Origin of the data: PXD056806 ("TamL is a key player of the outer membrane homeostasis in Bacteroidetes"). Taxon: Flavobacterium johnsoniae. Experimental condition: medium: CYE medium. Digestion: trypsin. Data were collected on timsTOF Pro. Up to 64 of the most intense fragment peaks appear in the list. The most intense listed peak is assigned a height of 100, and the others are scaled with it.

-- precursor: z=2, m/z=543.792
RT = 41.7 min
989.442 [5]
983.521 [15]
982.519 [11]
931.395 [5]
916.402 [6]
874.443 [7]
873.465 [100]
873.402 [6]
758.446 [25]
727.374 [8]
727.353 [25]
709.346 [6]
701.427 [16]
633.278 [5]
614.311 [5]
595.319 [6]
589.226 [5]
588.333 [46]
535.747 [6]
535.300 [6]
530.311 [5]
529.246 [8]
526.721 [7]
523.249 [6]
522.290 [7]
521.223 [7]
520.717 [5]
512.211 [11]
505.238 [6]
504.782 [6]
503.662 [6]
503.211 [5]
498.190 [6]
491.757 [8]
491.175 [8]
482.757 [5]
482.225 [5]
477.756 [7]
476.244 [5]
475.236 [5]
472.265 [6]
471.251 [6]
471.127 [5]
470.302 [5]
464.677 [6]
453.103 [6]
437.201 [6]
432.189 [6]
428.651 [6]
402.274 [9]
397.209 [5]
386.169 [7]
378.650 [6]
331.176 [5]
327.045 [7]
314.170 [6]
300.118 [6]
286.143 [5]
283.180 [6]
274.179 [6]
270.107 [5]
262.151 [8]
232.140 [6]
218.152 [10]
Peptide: NVDGIGEALAK
Estimated confidence: near certain
Calculated monoisotopic mass: 1085.5717 Da
Intensity explained: 39%
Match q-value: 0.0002
Protein: Alanine--tRNA ligase (alaS, A5FIP9)
Organism: Flavobacterium johnsoniae
Measured neutral mass: 1085.569 Da
Order not fixed by the main ion series: N1-V2, G6-E7, A8-L9, A10-K11
Peak labels: y2 = 218.152; y4 = 402.274; y6 = 588.333; y7 = 701.427; y8 = 758.446; y9 = 873.465; b4 = 386.169; b5-NH3 = 482.225; internal DGI = 286.143; internal EAL = 314.170